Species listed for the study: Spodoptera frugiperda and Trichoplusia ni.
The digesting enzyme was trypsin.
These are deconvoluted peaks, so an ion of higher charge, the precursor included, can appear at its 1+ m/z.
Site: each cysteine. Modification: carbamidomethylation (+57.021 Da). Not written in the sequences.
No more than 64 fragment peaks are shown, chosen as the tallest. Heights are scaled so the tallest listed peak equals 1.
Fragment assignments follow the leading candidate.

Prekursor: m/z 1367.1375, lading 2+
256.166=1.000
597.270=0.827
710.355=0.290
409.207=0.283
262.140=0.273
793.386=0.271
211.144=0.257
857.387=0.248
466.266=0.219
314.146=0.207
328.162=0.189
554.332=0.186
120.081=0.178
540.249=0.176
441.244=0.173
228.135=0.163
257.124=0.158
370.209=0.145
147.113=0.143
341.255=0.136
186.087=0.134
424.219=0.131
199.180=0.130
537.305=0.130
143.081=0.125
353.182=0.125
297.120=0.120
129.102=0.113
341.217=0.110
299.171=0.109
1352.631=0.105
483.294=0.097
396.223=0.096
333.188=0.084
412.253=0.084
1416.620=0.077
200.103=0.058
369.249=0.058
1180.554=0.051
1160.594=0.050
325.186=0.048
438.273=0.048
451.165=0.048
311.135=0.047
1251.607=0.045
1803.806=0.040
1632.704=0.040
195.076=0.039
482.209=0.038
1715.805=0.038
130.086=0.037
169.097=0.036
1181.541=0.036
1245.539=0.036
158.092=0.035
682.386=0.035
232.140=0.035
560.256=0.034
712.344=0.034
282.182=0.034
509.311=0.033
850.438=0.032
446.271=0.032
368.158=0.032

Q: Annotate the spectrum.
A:
| m/z | ion |
|---|---|
| 147.11 | y1 |
| 262.14 | y2 |
| 409.21 | y3 |
| 540.25 | y4 |
| 597.27 | y5 |
| 710.36 | y6 |
| 857.39 | y7 |
| 1416.62 | y12 |
| 1632.70 | y14 |
| 143.08 | b2 |
| 256.17 | b3 |
| 369.25 | b4 |
| 483.29 | b5 |
| 554.33 | b6 |
| 682.39 | b7 |
| 129.10 | y1-H2O |
| 130.09 | y1-NH3 |
| 793.39 | y7-CH4SO |
| 1180.55 | y10-CH4SO |
| 1352.63 | y12-CH4SO |
| 466.27 | b5-NH3 |
| 537.31 | b6-NH3 |
| 850.44 | b9-NH3 |
| 341.26 | a4 |
| 158.09 | internal NA-CO |
| 186.09 | internal NA |
| 200.10 | internal AQ |
| 228.14 | internal IN |
| 257.12 | internal AQG |
| 299.17 | internal INA |
| 314.15 | internal NAQ |
| 341.22 | internal LIN |
| 412.25 | internal ALIN |
| 451.17 | internal GMFD |
| 120.08 | Imm-F |

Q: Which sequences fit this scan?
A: AALINAQGQSFSETACNLM(ox)IGMFDK [99%]

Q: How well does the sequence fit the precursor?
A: The m/z should be 1367.1377 in theory, so the error is -0.1 ppm.

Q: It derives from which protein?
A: SFRICE_009513 (SFRICE_009513, A0A2H1W9I2, Spodoptera frugiperda), residues 818 to 842 (other genes whose proteins hold it: 1).

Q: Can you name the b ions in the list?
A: b2, b3, b4, b5, b6 and b7.

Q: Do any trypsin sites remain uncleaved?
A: None present.